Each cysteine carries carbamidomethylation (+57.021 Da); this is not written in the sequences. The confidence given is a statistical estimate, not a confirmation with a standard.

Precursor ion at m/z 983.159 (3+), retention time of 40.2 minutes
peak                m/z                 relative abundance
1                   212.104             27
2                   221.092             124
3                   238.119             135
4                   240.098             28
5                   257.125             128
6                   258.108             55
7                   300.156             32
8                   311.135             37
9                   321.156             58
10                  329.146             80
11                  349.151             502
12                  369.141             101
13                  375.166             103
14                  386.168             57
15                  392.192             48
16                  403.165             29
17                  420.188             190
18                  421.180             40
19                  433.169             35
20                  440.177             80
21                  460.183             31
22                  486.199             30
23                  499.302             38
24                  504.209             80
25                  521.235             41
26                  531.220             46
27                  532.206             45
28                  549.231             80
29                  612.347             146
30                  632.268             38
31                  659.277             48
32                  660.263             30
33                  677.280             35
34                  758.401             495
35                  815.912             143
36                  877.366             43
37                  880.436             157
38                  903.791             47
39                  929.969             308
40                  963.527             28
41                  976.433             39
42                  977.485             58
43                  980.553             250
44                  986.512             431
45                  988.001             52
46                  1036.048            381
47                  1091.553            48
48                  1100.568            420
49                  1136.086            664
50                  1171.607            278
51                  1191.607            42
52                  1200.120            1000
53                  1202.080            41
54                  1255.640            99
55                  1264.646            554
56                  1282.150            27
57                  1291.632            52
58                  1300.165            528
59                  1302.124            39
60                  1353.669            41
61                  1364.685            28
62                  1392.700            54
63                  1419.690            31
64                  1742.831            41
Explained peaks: b2 at 221.09, AEG-H2O internal at 240.10, GQA internal at 257.13, AEG internal at 258.11, AEV internal at 300.16, QAE-H2O internal at 311.14, a3 at 321.16, QAE internal at 329.15, b3 at 349.15, GQAE internal at 386.17, a4 at 392.19, b4-NH3 at 403.17, b4 at 420.19, y4 at 499.30, a5 at 521.24, b5-H2O at 531.22, b5-NH3 at 532.21, b5 at 549.23, y11 2+ at 612.35, b7-H2O at 659.28, b7-NH3 at 660.26, y13 2+ at 758.40, y14 2+ at 815.91, b9 at 877.37, y15 2+ at 880.44, y16 2+ at 929.97, y9-NH3 at 963.53, b10 at 976.43, precursor-NH3 3+ at 977.49, y9 at 980.55, y17 2+ at 986.51, y18 2+ at 1036.05, y19-H2O 2+ at 1091.55, y19 2+ at 1100.57, y20 2+ at 1136.09, y21 2+ at 1171.61, y22-NH3 2+ at 1191.61, y22 2+ at 1200.12, y23-H2O 2+ at 1255.64, y23 2+ at 1264.65, y24-NH3 2+ at 1291.63, y24 2+ at 1300.17, y26 2+ at 1392.70, y15-NH3 at 1742.83
Assignment: YGQAEGAAEVIVEDYESRPPVTSPVQR
How sure: very strong, 99%
Mods: none | Calculated mass: 2946.4359 Da | Matched intensity: 88% | Bond coverage: 17 of 26 | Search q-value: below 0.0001 | Precursor neutral mass: 2946.455 Da | Order taken from the database: Y15-E16, S17-R18, P19-S23, P24-R27

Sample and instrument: Proteolysis was carried out with trypsin. Instrument | Q Exactive HF.